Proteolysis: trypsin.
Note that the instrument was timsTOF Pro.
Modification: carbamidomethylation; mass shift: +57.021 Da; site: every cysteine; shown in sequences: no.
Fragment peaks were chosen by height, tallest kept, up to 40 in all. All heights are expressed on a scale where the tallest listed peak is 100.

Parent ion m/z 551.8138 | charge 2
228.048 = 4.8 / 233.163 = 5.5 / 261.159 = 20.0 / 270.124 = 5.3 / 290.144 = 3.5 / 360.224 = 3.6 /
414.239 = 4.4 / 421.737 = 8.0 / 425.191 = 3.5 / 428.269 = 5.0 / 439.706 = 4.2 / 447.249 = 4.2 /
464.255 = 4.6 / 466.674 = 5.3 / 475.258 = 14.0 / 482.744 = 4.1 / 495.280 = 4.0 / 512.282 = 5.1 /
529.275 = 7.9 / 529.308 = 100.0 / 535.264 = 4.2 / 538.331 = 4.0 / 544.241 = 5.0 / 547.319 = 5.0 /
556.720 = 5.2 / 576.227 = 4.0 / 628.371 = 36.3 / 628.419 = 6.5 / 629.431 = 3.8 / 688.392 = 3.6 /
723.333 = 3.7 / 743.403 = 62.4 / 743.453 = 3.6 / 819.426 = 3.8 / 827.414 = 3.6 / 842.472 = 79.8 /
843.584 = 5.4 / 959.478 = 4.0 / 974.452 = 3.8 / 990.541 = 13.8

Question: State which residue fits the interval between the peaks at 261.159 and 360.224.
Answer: It works out to 99.065, which fits valine (V) (residue mass 99.068).

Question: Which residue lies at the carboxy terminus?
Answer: Arginine, R.

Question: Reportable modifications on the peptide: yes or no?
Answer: None.

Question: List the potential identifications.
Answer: LFVDVPVSAR
Est. probability: 99%

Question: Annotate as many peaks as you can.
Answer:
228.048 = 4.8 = unknown / 233.163 = 5.5 = a2 / 261.159 = 20.0 = b2 / 270.124 = 5.3 = unknown / 290.144 = 3.5 = unknown / 360.224 = 3.6 = b3 /
414.239 = 4.4 = y4-H2O / 421.737 = 8.0 = y8++ / 425.191 = 3.5 = unknown / 428.269 = 5.0 = unknown / 439.706 = 4.2 = unknown / 447.249 = 4.2 = unknown /
464.255 = 4.6 = unknown / 466.674 = 5.3 = unknown / 475.258 = 14.0 = b4 / 482.744 = 4.1 = unknown / 495.280 = 4.0 = y9++ / 512.282 = 5.1 = y5-NH3 /
529.275 = 7.9 = unknown / 529.308 = 100.0 = y5 / 535.264 = 4.2 = unknown / 538.331 = 4.0 = unknown / 544.241 = 5.0 = unknown / 547.319 = 5.0 = unknown /
556.720 = 5.2 = unknown / 576.227 = 4.0 = unknown / 628.371 = 36.3 = y6 / 628.419 = 6.5 = unknown / 629.431 = 3.8 = unknown / 688.392 = 3.6 = unknown /
723.333 = 3.7 = unknown / 743.403 = 62.4 = y7 / 743.453 = 3.6 = unknown / 819.426 = 3.8 = unknown / 827.414 = 3.6 = unknown / 842.472 = 79.8 = y8 /
843.584 = 5.4 = unknown / 959.478 = 4.0 = unknown / 974.452 = 3.8 = unknown / 990.541 = 13.8 = unknown

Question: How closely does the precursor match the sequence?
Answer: Since the calculated m/z is 551.8164, the error works out to -4.7 ppm.

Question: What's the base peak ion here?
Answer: You are looking at y5 at m/z 529.308, which corresponds to the last 5 residues (PVSAR), charge 1+.